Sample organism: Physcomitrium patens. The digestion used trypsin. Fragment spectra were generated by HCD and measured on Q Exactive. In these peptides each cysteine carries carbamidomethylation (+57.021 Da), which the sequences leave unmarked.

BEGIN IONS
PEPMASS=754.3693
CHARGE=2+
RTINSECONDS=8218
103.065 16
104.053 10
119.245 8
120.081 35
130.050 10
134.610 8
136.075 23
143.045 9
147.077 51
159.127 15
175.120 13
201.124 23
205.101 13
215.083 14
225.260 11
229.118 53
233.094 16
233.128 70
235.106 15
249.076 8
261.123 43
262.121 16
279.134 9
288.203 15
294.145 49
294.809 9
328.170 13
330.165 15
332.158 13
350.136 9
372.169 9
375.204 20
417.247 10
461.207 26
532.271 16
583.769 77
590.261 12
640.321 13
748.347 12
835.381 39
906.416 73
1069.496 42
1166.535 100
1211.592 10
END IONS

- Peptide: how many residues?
  Its length is 13 residues.

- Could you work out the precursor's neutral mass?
  Computed: 1506.724 Da. Method: (m/z − 1.00728) × 2.

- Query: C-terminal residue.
  Arginine, symbol R.

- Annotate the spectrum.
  [(175.120, "y1"), (288.203, "y2"), (417.247, "y3"), (532.271, "y4"), (748.347, "y6"), (835.381, "y7"), (906.416, "y8"), (1166.535, "y10"), (583.769, "y10 2+"), (229.118, "b2"), (201.124, "a2"), (233.128, "int PY-CO"), (235.106, "int YA"), (261.123, "int PY"), (332.158, "int PYA"), (136.075, "Imm-Y")]

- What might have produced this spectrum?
  IDIPYASSEDELR
Confidence: 99%

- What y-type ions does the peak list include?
  y1, y2, y3, y4, y6, y7, y8 and y10.

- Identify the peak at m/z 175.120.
  Ion y1 is the peak at m/z 175.120: the last residue (R), charge 1+.